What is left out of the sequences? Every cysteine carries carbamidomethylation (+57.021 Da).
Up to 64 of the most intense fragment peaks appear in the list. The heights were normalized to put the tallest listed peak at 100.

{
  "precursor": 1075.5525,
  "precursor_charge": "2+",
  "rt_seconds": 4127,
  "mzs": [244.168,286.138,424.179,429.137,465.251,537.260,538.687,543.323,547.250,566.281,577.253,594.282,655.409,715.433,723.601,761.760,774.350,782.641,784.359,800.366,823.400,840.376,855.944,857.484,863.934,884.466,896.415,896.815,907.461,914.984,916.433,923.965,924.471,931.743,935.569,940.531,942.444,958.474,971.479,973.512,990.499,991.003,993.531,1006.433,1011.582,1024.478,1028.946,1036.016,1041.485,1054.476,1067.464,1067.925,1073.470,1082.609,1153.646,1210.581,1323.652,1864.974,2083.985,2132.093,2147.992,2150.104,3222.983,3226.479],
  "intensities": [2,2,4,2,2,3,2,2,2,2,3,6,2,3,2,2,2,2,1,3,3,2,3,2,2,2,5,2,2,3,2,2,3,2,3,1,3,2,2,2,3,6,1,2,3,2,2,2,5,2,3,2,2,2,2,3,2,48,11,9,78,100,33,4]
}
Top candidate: VADPGPGGTSGTAAALDGIGGALPK 0.99
Molecular formula: C92H152N26O33
Theoretical neutral mass: 2149.1015 Da
Error: -5.1 ppm
Intensity explained: 47%
Backbone bonds with an ion: 14 of 24
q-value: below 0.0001
From protein: Ras-responsive element-binding protein 1 (RREB1, E1BN44)
Residues: 1075-1099
Order taken from the database: V1-A2, G8-G11, D17-G18, I19-L23, P24-K25
Identified fragments: p 2150.104, y22 1864.974, y23++ 13C 991.003, b7 594.282, b11 896.415, y23++ 990.499, b15 1210.581, y22-NH3++ 924.471, y20++ 855.944, y11 1011.582, b6 537.260, y12 1082.609, y21++ 884.466, y2 244.168, y13 1153.646, y22-H2O++ 923.965, b3 286.138, y7 655.409, b16 1323.652, y10 940.531

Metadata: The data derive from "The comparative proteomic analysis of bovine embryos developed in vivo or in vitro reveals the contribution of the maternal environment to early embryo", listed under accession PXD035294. The sample material stems from Bos taurus. The study compares the proteome of bovine embryos developed in vivo (recovered from superovulated, inseminated donors) with embryos produced in vitro, to assess the maternal contribution to early development. Pools of 4 grade-1 embryos at five stages (4-6 cell, 8-12 cell, morula, compact morula, blastocyst) were analysed by label-free quantitative nanoLC-MS/MS, with 3-4 pools per origin and stage. Sample details: material: pool of 4 embryos; time: blastocyst. Proteins were digested with trypsin. The instrument was timsTOF.